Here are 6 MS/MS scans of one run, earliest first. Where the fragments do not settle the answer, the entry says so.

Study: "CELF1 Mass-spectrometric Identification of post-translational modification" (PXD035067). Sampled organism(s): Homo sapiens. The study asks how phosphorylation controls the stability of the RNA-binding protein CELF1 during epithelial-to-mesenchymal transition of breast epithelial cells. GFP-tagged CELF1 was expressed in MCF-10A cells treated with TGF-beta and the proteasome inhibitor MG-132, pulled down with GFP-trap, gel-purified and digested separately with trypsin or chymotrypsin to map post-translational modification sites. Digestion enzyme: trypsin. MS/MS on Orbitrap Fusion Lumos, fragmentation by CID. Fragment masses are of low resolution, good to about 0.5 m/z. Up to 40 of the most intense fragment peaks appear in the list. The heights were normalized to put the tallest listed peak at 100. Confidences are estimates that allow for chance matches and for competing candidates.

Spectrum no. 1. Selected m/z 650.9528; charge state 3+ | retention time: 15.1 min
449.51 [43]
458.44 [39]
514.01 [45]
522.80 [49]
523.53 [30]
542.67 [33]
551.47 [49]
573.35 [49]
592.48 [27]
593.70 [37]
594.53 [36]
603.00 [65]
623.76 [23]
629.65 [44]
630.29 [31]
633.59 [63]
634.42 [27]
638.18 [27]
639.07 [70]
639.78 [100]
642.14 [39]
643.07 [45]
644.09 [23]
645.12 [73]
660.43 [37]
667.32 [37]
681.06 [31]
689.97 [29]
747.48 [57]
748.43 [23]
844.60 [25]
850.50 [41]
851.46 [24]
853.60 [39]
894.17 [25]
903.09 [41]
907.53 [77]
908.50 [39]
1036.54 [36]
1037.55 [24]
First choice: AMHQAQTM[Oxidation]EGCSSPMVVK
Posterior probability: 85%
Not ruled out: AM[Oxidation]HQAQTMEGCSSPMVVK - 15%
Positional isomers that this scan does not fully resolve.
Fragment matches under the best match: {"458.44": "b8^2", "522.80": "b9^2", "551.47": "b10^2", "573.35": "y5", "592.48": "y11^2", "603.00": "b11^2", "643.07": "y12^2", "645.12": "prec-H2O^3", "660.43": "y6", "667.32": "b6", "689.97": "b13^2", "747.48": "y7", "748.43": "y7+i", "844.60": "b16-H2O^2", "850.50": "y8", "851.46": "y8+i", "853.60": "b16^2", "894.17": "b17-H2O^2", "903.09": "b17^2", "907.53": "y9", "908.50": "y9+i", "1036.54": "y10", "1037.55": "y10+i"}

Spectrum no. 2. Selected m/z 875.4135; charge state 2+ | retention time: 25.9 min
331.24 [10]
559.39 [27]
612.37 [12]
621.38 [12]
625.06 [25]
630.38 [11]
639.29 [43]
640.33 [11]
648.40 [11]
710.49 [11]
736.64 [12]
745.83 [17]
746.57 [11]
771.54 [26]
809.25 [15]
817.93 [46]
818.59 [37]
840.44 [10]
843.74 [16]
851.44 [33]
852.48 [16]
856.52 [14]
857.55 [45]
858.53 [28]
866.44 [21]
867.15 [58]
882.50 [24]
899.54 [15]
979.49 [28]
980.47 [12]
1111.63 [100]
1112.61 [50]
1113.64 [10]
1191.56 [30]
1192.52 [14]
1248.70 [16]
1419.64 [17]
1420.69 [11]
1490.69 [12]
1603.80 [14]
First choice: N[Deamidated]GTLDHPDQPDLDAIK
Posterior probability: 95%
Fragment matches: {"331.24": "y3", "559.39": "y5", "621.38": "b6-H2O", "625.06": "y11^2", "639.29": "b6", "640.33": "b6+i", "710.49": "b13^2", "771.54": "y7", "817.93": "y15^2", "851.44": "b8", "852.48": "b8+i", "866.44": "prec-H2O^2", "882.50": "y8-NH3", "899.54": "y8", "979.49": "b9", "980.47": "b9+i", "1111.63": "y10", "1112.61": "y10+i", "1191.56": "b11", "1192.52": "b11+i", "1248.70": "y11", "1419.64": "b13", "1420.69": "b13+i", "1490.69": "b14", "1603.80": "b15"}

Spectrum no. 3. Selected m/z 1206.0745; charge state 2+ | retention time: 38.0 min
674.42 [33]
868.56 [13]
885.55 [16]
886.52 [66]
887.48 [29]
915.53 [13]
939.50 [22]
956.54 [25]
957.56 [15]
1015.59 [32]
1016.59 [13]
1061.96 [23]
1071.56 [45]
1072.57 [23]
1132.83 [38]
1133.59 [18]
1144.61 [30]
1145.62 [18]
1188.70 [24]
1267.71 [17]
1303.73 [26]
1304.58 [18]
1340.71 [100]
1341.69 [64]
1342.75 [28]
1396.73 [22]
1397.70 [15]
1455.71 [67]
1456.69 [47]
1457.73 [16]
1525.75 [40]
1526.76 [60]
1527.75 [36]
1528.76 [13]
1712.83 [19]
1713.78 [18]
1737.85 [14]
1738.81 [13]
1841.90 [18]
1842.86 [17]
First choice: GNVVTVEWADPVEEPDPEVMAK
Posterior probability: 90%
Fragment matches: {"674.42": "y6", "868.56": "b8-NH3 or y8-H2O", "885.55": "b8", "886.52": "y8", "887.48": "y8+i", "939.50": "b9-NH3", "956.54": "b9", "957.56": "b9+i", "1015.59": "y9", "1016.59": "y9+i", "1071.56": "b10", "1072.57": "b10+i", "1144.61": "y10", "1145.62": "y10+i", "1267.71": "b12", "1340.71": "y12", "1341.69": "y12+i", "1396.73": "b13", "1397.70": "b13+i", "1455.71": "y13", "1456.69": "y13+i", "1525.75": "b14", "1526.76": "y14", "1527.75": "y14+i", "1712.83": "y15", "1713.78": "y15+i", "1737.85": "b16", "1738.81": "b16+i", "1841.90": "y16", "1842.86": "y16+i"}

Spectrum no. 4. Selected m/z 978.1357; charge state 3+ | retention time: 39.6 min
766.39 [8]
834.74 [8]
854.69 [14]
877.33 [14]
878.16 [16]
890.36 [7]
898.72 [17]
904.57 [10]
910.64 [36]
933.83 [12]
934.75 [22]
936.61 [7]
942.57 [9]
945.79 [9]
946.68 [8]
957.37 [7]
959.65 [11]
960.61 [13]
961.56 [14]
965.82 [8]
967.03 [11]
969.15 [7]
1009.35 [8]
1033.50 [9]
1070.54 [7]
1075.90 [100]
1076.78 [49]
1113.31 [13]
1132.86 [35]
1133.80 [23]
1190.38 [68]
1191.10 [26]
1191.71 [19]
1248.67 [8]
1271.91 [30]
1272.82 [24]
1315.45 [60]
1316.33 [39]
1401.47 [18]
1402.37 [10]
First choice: GFVSYDNPVSAQAAIQSM[Oxidation]NGFQIGMKR
Posterior probability: 75%
Not ruled out: GFVSYDNPVSAQAAIQSMNGFQIGM[Oxidation]KR - 15%
Positional isomers that this scan does not fully resolve.
Fragment matches under the best match: {"766.39": "b7-NH3", "834.74": "y15^2", "877.33": "y24^3", "898.72": "y16^2", "933.83": "y17^2", "936.61": "y8", "961.56": "b9-H2O", "1033.50": "y9-NH3", "1075.90": "y20^2", "1132.86": "y21^2", "1190.38": "y22^2", "1271.91": "y23^2", "1315.45": "y24^2 or b25^2"}

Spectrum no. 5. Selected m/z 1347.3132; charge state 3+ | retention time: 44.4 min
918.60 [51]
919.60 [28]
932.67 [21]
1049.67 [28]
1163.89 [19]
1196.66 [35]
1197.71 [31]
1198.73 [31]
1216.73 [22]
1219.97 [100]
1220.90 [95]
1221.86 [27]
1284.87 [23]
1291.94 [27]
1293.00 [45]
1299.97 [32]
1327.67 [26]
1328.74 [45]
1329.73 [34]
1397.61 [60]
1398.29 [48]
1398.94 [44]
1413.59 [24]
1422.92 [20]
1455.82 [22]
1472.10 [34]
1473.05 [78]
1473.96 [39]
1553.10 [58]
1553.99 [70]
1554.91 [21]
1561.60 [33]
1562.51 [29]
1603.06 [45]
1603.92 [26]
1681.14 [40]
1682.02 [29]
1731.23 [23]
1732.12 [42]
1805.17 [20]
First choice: EGPEGANLFIYHLPQEFGDQDLLQMFMPFGNVVSAK at M+1
Posterior probability: 85%
Fragment matches: {"918.60": "y9", "919.60": "y9+i", "1049.67": "y10", "1196.66": "y11", "1197.71": "y11+i", "1293.00": "b23^2", "1299.97": "y23^2", "1327.67": "y12", "1328.74": "b12", "1329.73": "b12+i", "1455.82": "y13", "1561.60": "b27^2", "1682.02": "y15", "1805.17": "y32-H2O^2"}

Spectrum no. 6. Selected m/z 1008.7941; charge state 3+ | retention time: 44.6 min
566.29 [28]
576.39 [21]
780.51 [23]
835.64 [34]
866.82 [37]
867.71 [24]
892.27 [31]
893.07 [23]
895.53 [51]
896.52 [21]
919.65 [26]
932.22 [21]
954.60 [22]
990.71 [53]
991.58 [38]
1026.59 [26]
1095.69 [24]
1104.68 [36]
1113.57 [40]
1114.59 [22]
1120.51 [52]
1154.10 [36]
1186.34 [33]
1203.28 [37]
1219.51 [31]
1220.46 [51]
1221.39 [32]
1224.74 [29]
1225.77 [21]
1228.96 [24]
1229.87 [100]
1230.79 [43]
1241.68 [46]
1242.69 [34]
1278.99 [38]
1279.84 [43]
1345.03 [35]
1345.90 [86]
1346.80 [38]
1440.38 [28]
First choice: C[Carbamidomethyl]FGFVSFDNPASAQAAIQAM[Oxidation]N[Deamidated]GFQIGMK
Posterior probability: 55%
Fragment matches: {"576.39": "y5", "780.51": "y7", "892.27": "y17^2", "895.53": "y8", "896.52": "y8+i", "1095.69": "y10-H2O", "1113.57": "y10", "1114.59": "y10+i", "1224.74": "b11-H2O or y11-NH3", "1241.68": "y11", "1345.90": "b25^2"}